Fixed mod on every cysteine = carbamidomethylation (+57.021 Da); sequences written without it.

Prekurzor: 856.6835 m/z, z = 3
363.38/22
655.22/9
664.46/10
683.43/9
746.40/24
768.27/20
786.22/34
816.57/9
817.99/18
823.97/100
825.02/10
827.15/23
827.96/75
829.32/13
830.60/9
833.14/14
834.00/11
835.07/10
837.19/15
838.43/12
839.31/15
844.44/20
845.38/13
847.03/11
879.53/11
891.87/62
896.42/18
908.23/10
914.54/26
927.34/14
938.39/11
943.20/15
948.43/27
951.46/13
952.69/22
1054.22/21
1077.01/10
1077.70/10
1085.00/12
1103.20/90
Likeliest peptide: ATGGLCLLGAYADS[Phospho]DDDESDVSEK (prob. 85%)
PTMs: phosphorylation on S14 | Intensity explained: 65% | Backbone bonds with an ion: 9 of 23 | Protein match: Formin-binding protein 4 (Fnbp4, Q6ZQ03) | Taxon: Mus musculus | Neutral mass: 2567.029 Da
Peak assignments: y3 (363.38), y6 (664.46), y8 (908.23), y13 2+ (746.40), y14 2+ (827.96), y16 2+ (891.87), y17 2+ (948.43), y19 2+ (1085.00), b8 (786.22), b10 (914.54), b11 (1077.70), b20 2+ (1054.22), b21 2+ (1103.20), b10-H2O (896.42), b17-H3PO4 2+ (839.31), b17-H2O 2+ (879.53), precursor-H3PO4 3+ (823.97)

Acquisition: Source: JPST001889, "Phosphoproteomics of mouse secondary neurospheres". Origin (species): Mus musculus. Conditions of this sample: material: secondary neurospheres (neural stem cells). Digestion enzyme: trypsin. Data acquired on LTQ Orbitrap. Fragment m/z values are accurate only to about 0.5.